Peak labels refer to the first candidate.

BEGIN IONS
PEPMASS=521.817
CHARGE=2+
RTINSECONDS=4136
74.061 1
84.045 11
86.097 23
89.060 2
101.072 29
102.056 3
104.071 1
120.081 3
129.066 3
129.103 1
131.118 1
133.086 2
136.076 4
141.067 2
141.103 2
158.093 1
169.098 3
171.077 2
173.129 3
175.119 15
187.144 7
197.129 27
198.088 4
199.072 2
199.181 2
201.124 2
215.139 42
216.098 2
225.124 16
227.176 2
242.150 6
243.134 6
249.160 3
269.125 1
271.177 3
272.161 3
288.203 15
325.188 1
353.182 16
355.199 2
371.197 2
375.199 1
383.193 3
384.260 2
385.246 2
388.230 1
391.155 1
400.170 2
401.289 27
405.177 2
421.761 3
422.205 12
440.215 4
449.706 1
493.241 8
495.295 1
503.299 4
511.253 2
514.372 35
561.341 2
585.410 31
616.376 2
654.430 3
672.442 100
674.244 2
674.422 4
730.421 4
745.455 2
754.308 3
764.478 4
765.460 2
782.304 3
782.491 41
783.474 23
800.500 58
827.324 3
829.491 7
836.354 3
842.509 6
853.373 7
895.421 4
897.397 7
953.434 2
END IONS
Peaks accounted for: [(84.045, "imm E-H2O"), (86.097, "imm L/I"), (101.072, "imm Q"), (102.056, "a1"), (158.093, "y1-NH3"), (175.119, "y1"), (198.088, "int(QS-H2O)"), (199.181, "int(LL-CO)"), (215.139, "a2"), (216.098, "int(QS)"), (225.124, "b2-H2O"), (227.176, "int(LL)"), (242.150, "int(LQ)"), (243.134, "b2"), (271.177, "y2-NH3"), (272.161, "int(SAL)"), (288.203, "y2"), (353.182, "b3-H2O"), (371.197, "b3"), (384.260, "y3-NH3"), (385.246, "int(SALL)"), (401.289, "y3"), (440.215, "b4-H2O"), (511.253, "b5-H2O"), (514.372, "y4"), (585.410, "y5"), (654.430, "y6-H2O"), (672.442, "y6"), (782.491, "y7-H2O"), (783.474, "y7-NH3"), (800.500, "y7")]
Plausible peptides:
1. ELQSALLLR	0.99
Intensity explained: 74%
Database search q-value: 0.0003
Order not shown by the fragments: E1-L2

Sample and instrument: Derived from Homo sapiens. Conditions of this sample: extract: MHC class I immunoprecipitated peptides. Digestion: none; peptides measured without protease treatment. MS instrument: orbitrap.